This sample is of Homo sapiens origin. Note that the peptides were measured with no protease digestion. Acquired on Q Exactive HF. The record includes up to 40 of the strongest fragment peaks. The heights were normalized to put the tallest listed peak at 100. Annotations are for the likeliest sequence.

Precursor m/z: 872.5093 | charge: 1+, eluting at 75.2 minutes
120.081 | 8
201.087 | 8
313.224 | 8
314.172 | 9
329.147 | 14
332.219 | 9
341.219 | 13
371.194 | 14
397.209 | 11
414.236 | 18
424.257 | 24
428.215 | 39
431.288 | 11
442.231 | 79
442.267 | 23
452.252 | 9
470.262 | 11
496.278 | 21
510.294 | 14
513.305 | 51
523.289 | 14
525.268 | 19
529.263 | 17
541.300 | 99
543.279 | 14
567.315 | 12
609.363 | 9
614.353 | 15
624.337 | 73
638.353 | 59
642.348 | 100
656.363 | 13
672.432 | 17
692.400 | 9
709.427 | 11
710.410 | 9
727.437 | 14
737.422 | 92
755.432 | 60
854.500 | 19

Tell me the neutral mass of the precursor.
The value is 871.502 Da, the product of (m/z − 1.00728) and 1.

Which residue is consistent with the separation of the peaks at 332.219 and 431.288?
The match is valine (V): gap 99.069, residue mass 99.068.

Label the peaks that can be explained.
332.219 -> y_3+, 431.288 -> y_4+, 672.432 -> y_7+, 201.087 -> b_2+, 314.172 -> b_3+, 371.194 -> b_4+, 442.231 -> b_5+, 541.300 -> b_6+, 642.348 -> b_7+, 755.432 -> b_8+, 523.289 -> b_6-H2O+, 624.337 -> b_7-H2O+, 737.422 -> b_8-H2O+, 414.236 -> a_5+, 513.305 -> a_6+, 614.353 -> a_7+, 727.437 -> a_8+, 854.500 -> parent-H2O+, 341.219 -> IGAV internal

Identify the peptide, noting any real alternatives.
  AEIGAVTLV (confidence 0.99)